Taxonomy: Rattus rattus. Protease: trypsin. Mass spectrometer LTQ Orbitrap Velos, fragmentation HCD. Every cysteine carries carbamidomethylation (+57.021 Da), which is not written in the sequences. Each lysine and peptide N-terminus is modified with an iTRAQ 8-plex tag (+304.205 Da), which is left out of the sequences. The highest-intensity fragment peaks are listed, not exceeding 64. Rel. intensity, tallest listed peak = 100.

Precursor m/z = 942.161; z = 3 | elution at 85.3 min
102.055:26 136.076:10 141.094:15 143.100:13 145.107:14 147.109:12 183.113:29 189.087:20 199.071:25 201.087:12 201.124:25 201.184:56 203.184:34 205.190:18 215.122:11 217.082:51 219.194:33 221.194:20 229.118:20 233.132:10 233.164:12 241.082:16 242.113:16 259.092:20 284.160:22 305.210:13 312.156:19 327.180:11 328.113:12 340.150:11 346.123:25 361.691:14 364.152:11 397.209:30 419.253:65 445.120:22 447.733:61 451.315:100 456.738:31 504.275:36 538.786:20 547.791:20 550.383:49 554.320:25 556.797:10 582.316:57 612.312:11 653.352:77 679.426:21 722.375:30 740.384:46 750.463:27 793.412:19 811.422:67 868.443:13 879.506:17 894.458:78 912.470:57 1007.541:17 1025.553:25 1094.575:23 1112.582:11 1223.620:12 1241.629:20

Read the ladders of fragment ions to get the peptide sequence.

Precursor m/z = 942.161, charge = 3+, neutral mass = 2823.461 Da.

y ladder, read from the C-terminal end, beginning with water plus a proton (19.018):
y1 451.315: +432.297 = K(+304.21)
y2 550.383: +99.068 = V
y3 679.426: +129.043 = E
y4 750.463: +71.037 = A
y5 879.506: +129.043 = E
End of the y ladder to MH+: 1944.96 = a stretch that the mass alone does not identify

b series from the N-terminal end, starting value H+ (1.007):
b1 419.253: +418.246 = N with the terminal +304.21
b2 582.316: +163.063 = Y
b3 653.352: +71.036 = A
b4 740.384: +87.032 = S
b5 811.422: +71.038 = A
b6 912.470: +101.048 = T
b7 1025.553: +113.083 = L/I
b8 1112.582: +87.029 = S
b9 1241.629: +129.047 = E

Across the two ladders, b 1241.629 to the complement of y 879.506: 704.34 = a stretch that the mass alone does not identify

Reading, N- to C-terminus: NYASATLSE<gap 704.34>EAEVK (unresolved stretches are given as masses). L = Leu or Ile.

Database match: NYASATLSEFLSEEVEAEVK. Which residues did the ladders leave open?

704.34: FLSEEV, 704.338 by calculation
Peptide mass: 2823.464 Da (calculated).

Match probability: 0.99
Labelled peaks: 451.315 is y_1; 550.383 is y_2; 679.426 is y_3; 750.463 is y_4; 879.506 is y_5; 419.253 is b_1; 582.316 is b_2; 653.352 is b_3; 740.384 is b_4; 811.422 is b_5; 912.470 is b_6; 1025.553 is b_7; 1112.582 is b_8; 1241.629 is b_9; 722.375 is b_4-H2O; 793.412 is b_5-H2O; 894.458 is b_6-H2O; 1094.575 is b_8-H2O; 1223.620 is b_9-H2O; 183.113 is int LS-H2O; 189.087 is int SE-CO; 199.071 is int SE-H2O; 201.087 is int EA; 201.124 is int LS; 217.082 is int SE; 229.118 is int EV; 241.082 is int EE-H2O; 259.092 is int EE; 328.113 is int SEE-H2O; 346.123 is int SEE; 364.152 is int SEF; 102.055 is imm E; 136.076 is imm Y; 305.210 is whole tag